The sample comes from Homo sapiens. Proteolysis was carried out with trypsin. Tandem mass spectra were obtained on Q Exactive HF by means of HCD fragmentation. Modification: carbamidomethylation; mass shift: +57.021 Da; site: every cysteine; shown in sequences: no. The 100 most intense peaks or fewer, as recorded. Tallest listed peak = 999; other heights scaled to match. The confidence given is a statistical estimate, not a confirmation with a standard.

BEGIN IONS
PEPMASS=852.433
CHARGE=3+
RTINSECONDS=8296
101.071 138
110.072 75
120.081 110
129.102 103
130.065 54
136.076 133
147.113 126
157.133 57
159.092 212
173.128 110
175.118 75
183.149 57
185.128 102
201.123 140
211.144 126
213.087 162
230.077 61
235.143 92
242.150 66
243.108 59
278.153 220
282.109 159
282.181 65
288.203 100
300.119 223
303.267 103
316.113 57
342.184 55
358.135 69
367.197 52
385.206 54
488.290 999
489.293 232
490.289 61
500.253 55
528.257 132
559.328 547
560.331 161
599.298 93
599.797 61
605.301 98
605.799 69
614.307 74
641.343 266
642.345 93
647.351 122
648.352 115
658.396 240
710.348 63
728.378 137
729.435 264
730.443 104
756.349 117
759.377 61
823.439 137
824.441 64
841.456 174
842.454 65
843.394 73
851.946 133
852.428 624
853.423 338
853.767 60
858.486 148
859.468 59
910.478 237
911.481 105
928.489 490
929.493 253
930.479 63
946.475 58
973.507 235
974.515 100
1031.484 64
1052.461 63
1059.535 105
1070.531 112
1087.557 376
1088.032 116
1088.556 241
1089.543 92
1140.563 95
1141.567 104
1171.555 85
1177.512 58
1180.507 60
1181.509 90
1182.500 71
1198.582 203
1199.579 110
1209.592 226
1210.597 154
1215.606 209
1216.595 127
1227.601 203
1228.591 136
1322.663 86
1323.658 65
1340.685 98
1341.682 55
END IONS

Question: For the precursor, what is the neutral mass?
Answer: With 1.00728 as the proton mass, (m/z − 1.00728) × 3 = 2554.277 Da.

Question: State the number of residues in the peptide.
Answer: Number of residues: 23.

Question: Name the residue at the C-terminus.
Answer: It is lysine (K).

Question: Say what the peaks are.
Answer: 147.113 y1 +K, 278.153 y2 +M, 488.290 y4 +PL, 559.328 y5 +A, 658.396 y6 +V, 729.435 y7 +A, 858.486 y8 +E, 973.507 y9 +D, 1087.557 y10 +N, 1215.606 y11 +Q, 528.257 b4, 641.343 b5 +I, 728.378 b6 +S, 841.456 b7 +L, 928.489 b8 +S, 1140.563 b10 +PD, 1227.601 b11 +S, 614.307 b11(2+), 1340.685 b12 +I, 129.102 y1-H2O, 1070.531 y10-NH3, 1198.582 y11-NH3, 599.298 y11-H2O(2+), 823.439 b7-H2O, 910.478 b8-H2O, 1209.592 b11-H2O, 605.301 b11-H2O(2+), 1322.663 b12-H2O, 235.143 a2, 852.428 precursor(3+), 173.128 int IS-CO, 183.149 int PL-CO, 201.123 int IS, 211.144 int PL, 213.087 int PD, 230.077 int ND, 242.150 int IQ, 243.108 int QN, 282.109 int SPD-H2O, 282.181 int APL, 300.119 int SPD, 316.113 int DEA, 342.184 int PLM, 358.135 int QND, 385.206 int SLSP, 101.071 imm(Q), 110.072 imm(H), 136.076 imm(Y), 489.293 y4 iso1, 560.331 y5 iso1, 599.797 y11-H2O(2+) iso1, 605.799 b11-H2O(2+) iso1, 642.345 b5 iso1, 730.443 y7 iso1, 824.441 b7-H2O iso1, 842.454 b7 iso1, 911.481 b8-H2O iso1, 929.493 b8 iso1, 974.515 y9 iso1, 1088.556 y10 iso1, 1141.567 b10 iso1, 1199.579 y11-NH3 iso1, 1210.597 b11-H2O iso1, 1323.658 b12-H2O iso1, 1341.682 b12 iso1

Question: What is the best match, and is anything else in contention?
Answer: YVQHISLSPDSIQNDEAVAPLMK, 99%

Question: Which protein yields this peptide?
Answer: BAI1-associated protein 3 (BAIAP3, O94812), residues 874 to 896.

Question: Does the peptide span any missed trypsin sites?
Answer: None present.